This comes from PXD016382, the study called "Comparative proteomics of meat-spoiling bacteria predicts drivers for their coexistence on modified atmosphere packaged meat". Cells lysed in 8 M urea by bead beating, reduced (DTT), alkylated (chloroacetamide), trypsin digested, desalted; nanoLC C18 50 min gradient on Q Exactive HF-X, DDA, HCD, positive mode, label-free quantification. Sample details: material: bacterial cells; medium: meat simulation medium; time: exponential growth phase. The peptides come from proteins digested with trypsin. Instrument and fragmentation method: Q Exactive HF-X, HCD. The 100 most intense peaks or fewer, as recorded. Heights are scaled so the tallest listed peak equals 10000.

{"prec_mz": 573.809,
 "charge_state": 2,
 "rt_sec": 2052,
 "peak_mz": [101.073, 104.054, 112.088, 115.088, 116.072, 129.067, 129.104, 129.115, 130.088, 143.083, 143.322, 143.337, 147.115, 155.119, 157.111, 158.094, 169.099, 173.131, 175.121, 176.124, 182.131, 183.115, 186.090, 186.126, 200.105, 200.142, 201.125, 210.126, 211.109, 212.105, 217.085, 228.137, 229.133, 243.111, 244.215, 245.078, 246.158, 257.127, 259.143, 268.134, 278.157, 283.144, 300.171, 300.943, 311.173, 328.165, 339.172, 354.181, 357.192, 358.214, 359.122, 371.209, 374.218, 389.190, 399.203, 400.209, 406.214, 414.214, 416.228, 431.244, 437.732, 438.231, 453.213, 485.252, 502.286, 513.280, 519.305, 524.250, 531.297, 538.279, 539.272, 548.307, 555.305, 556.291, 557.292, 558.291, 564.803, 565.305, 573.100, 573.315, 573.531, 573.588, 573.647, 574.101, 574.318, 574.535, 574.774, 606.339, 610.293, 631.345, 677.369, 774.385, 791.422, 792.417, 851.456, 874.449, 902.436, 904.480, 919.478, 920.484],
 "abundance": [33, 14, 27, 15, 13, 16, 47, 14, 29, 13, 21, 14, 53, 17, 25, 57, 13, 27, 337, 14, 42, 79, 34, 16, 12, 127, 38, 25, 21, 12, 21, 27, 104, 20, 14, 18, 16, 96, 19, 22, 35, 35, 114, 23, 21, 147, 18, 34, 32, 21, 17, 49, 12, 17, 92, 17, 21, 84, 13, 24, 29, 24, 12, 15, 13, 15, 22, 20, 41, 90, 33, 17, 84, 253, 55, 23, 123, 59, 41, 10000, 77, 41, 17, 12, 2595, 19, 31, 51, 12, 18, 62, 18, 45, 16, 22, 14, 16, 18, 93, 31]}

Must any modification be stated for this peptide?
No modification to report.

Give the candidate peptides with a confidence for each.
- QVGANASLQMK: 99%

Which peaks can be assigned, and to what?
a_1: 101.07
imm M: 104.05
y_1-18: 129.10
y_1-17: 130.09
y_1: 147.12
a_2: 200.14
b_2-18: 210.13
b_2-17: 211.11
b_2: 228.14
int. GAN: 243.11
int. ANA: 257.13
b_3-17: 268.13
y_2: 278.16
b_4-17: 339.17
y_3-17: 389.19
y_3: 406.21
b_5-17: 453.21
y_4: 519.31
b_6-17: 524.25
precursor-18^2: 564.80
precursor-18^2 iso1: 565.31
y_5: 606.34
b_7-18: 610.29
y_6: 677.37
y_7-17: 774.39
y_7: 791.42
b_9-18: 851.46
y_9-17: 902.44
y_9: 919.48
y_9 iso1: 920.48

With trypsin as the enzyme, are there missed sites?
None present.

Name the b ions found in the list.
b2.

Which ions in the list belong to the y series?
y1, y2, y3, y4, y5, y6, y7 and y9.

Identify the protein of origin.
ABC transporter permease (KII88_00300, A0AB35FWF1, Leuconostoc gelidum), residues 173 to 183 (other genes whose proteins hold it: 2).